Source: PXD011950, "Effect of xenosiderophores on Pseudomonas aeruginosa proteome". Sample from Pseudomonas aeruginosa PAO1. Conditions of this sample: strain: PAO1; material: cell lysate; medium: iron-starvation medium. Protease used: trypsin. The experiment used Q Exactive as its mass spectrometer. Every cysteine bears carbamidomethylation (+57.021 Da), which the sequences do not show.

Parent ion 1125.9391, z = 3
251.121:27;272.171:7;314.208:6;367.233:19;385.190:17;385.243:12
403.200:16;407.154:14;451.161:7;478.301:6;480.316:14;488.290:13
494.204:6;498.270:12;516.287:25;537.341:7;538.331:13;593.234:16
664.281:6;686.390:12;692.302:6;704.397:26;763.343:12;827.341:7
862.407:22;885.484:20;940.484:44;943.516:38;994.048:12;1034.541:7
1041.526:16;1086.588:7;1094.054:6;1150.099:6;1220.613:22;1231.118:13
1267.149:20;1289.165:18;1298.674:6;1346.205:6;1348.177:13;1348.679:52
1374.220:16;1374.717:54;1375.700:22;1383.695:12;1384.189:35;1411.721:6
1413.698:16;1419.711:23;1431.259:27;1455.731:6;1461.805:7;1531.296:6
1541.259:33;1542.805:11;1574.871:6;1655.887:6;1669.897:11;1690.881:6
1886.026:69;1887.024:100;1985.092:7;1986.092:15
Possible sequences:
1. LAMSLLGIDYQWVPVDILKGETQTPEFLAK (90%)
Mods: none | Molecular formula: C157H247N35O45S | Monoisotopic mass: 3374.7836 Da | Precursor error: +3.5 ppm | Explained intensity: 42% | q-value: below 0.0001 | Protein's organism: Pseudomonas aeruginosa | Order taken from the database: L1-S4, D9-W12, P14-D16, L18-K19, G20-E21, T22-T24, P25-E26, F27-K30
Peak identities:
- 314.208: y_3-17
- 385.190: b_4-18
- 403.200: b_4
- 407.154: internal-DYQ
- 478.301: y_4
- 488.290: a_5
- 498.270: b_5-18
- 516.287: b_5
- 593.234: internal-DYQW
- 686.390: b_7
- 704.397: y_6
- 943.516: y_17(2+)
- 1034.541: y_9
- 1220.613: y_11
- 1289.165: y_22(2+)
- 1374.220: y_24(2+)
- 1461.805: y_13
- 1574.871: y_14
- 1886.026: y_17
- 1887.024: y_17 isotope
- 1985.092: y_18
- 1986.092: y_18 isotope